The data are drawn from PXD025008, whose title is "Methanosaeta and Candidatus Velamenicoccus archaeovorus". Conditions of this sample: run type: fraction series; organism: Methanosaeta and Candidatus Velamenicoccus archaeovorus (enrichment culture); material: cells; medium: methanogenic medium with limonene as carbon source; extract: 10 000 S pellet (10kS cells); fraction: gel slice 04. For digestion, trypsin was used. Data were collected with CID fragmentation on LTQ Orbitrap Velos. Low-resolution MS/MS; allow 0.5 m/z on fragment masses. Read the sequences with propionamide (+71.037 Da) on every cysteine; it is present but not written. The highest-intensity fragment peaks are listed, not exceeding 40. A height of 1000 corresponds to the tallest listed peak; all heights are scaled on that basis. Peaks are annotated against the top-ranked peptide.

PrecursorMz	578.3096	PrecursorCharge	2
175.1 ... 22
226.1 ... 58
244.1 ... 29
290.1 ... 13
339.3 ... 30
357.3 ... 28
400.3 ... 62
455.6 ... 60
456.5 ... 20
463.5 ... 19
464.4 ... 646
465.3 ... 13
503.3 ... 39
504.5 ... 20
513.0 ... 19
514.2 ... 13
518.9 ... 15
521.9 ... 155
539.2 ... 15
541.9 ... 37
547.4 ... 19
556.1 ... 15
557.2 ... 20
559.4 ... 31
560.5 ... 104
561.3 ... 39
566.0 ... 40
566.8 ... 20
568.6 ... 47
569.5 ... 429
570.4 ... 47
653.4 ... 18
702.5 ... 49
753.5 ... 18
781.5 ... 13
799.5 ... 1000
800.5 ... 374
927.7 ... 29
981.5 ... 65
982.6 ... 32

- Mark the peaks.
  175.1 is y1 | 339.3 is b3-H2O | 357.3 is b3 | 400.3 is y7^2 | 464.4 is y8^2 | 503.3 is y4 | 521.9 is y9^2 | 569.5 is parent-H2O^2 | 653.4 is b6 | 702.5 is y6 | 799.5 is y7 | 800.5 is y7 isotope | 927.7 is y8 | 981.5 is b9 | 982.6 is b9 isotope

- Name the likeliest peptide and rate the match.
    IDKPQANVDR	firm

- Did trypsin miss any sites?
  None.

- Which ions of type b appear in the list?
  b3, b6 and b9.

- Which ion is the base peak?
  At m/z 799.5 the ion is y7, which denotes the last 7 residues (PQANVDR), charge 1+.